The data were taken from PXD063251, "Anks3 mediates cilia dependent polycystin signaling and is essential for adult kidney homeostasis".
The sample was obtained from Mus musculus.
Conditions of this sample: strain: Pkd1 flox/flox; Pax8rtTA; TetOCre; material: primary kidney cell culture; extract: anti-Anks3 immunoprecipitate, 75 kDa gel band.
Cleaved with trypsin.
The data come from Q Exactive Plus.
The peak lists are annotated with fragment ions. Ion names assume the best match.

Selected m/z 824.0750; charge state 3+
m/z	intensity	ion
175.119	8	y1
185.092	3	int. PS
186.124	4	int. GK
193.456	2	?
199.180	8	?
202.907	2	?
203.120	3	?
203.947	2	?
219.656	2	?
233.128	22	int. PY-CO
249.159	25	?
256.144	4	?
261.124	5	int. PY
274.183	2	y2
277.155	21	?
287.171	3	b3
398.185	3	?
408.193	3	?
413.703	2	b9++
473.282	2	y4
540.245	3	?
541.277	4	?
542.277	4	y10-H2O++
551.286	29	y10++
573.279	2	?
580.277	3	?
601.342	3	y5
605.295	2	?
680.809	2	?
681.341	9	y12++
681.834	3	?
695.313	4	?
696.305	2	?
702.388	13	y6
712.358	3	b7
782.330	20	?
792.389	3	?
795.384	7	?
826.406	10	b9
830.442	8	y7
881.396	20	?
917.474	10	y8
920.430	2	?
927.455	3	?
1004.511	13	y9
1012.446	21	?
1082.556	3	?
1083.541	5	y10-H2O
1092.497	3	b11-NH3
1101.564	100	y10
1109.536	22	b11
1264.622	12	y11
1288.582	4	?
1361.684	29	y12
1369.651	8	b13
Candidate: TGKPEAQGGPWPYPSSQTQQAVR, high, 99%
Chemical formula: C108H164N32O35; Theoretical neutral mass: 2469.2037 Da; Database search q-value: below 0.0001; Source protein: Disabled homolog 2 (Dab2, P98078); Residues: 354-376; Organism: Mus musculus; Residues the ladder does not order: T1-K3, P4-Q7, P10-W11, Q20-A21